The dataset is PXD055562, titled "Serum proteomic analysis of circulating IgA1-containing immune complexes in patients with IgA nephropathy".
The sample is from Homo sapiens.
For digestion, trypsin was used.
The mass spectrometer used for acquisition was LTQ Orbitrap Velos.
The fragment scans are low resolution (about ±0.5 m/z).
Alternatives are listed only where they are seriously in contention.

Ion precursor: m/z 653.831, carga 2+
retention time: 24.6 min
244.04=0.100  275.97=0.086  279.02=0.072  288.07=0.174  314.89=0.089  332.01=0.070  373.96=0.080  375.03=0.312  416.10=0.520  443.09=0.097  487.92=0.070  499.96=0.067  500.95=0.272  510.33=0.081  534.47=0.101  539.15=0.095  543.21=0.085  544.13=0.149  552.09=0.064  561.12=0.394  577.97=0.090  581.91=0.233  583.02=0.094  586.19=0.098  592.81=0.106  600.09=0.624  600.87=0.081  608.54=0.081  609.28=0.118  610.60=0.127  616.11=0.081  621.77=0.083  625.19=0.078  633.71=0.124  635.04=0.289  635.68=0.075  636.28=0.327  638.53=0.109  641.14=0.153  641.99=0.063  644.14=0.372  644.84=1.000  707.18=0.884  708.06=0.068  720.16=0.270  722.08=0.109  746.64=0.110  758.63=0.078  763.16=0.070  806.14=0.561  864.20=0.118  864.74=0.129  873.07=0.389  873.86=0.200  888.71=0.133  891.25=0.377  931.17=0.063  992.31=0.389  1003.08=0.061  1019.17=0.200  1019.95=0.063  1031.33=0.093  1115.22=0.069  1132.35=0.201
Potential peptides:
1. NAEWVYQGAIR (99%)
Mods: none
Monoisotopic mass: 1305.6466 Da
Matched intensity: 51%
Bonds covered: 8 of 10
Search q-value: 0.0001
From protein: Apolipoprotein B-100 (APOB, P04114)
Neutral mass: 1305.647 Da
Specificity: one end was not made by the enzyme
Residues whose order the peaks leave open: N1-A2, G8-A9
Peak identities:
288.07,y2
314.89,b3
416.10,y4
500.95,b4
544.13,y5
552.09,y9-18(2+)
561.12,y9(2+)
600.09,b5
644.84,prec-18(2+)
707.18,y6
708.06,y6 13C
763.16,b6
806.14,y7
891.25,b7
931.17,b8-17
992.31,y8
1019.17,b9
1115.22,b10-17
1132.35,b10